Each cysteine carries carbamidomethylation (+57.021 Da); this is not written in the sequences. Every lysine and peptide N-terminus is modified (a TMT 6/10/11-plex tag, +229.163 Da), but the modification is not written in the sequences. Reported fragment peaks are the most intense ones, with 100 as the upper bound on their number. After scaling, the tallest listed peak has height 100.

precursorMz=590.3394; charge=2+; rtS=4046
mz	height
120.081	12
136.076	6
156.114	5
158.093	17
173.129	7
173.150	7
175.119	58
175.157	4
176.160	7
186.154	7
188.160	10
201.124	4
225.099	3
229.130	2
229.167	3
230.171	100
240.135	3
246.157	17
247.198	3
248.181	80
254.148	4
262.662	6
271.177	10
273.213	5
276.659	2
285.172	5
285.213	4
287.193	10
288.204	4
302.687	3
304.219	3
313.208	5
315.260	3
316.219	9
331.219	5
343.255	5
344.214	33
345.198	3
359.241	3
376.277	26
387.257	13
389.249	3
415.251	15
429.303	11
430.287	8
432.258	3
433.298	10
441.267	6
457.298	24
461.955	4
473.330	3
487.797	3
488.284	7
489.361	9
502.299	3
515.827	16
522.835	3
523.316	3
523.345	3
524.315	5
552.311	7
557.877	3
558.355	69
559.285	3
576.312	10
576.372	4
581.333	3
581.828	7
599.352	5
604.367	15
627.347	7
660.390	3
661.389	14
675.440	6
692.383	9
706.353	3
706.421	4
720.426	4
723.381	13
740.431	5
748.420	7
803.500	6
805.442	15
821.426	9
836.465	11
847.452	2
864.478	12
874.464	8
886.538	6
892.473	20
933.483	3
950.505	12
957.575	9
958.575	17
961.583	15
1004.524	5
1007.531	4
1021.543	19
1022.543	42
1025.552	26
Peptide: NLFGSGSLR
Match confidence: 99%
Cleavages seen: 8 of 8
Protein: Kinesin-like protein KIF1A (Kif1a, P33173)
Location: 1311-1319
Organism: Mus musculus
Observed mass: 1178.664 Da
Residues whose order the peaks leave open: none
Fragment annotation:
F immonium	120.081
y1-NH3	158.093
y1	175.119
cleaved tag	230.171
y2-NH3	271.177
y2	288.204
a1	316.219
b1	344.214
a2	429.303
y4	432.258
b2	457.298
y6-NH3	559.285
y6	576.312
a3	576.372
prec-H2O++	581.333
prec-NH3++	581.828
b3	604.367
b4	661.389
y7-NH3	706.353
a5	720.426
y7	723.381
b5	748.420
b6	805.442
y8	836.465
a7	864.478
b7-H2O	874.464
b7	892.473

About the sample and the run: This sample is of Mus musculus origin. Conditions of this sample: material: spinal cord, Triton X-100 insoluble fraction; extract: 0.5% Triton X-100 insoluble fraction. The peptides result from digestion with trypsin. Instrument: Orbitrap Fusion Lumos.